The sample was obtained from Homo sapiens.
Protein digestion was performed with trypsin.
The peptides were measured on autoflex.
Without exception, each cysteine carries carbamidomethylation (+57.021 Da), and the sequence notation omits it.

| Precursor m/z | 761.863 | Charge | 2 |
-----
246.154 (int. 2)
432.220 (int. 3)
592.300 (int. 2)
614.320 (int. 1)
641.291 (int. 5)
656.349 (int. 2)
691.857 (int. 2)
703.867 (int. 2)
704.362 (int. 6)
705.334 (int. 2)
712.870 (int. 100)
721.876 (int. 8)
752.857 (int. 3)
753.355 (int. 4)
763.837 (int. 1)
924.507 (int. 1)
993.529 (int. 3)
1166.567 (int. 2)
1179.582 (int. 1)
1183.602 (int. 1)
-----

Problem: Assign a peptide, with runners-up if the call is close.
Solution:
1. [Acetyl]-AKPCGVRLS[Phospho]GEAR (firm)

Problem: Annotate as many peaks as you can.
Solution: y2 (246.154); y4 (432.220); y11-H3PO4^2 (592.300); y6-H3PO4 (614.320); y11^2 (641.291); y12-H3PO4^2 (656.349); y12^2 (705.334); precursor-H3PO4^2 (712.870); precursor-H2O^2 (752.857); precursor-NH3^2 (753.355); b8 (924.507); b9-H3PO4 (993.529); b11-H3PO4 (1179.582); y11-H3PO4 (1183.602)

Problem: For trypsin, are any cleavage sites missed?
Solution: The missed-cleavage count is 1, with no cut after R7.

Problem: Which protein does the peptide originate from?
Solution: Proteasome activator complex subunit 2 (PSME2, Q9UL46), residues 2 to 14.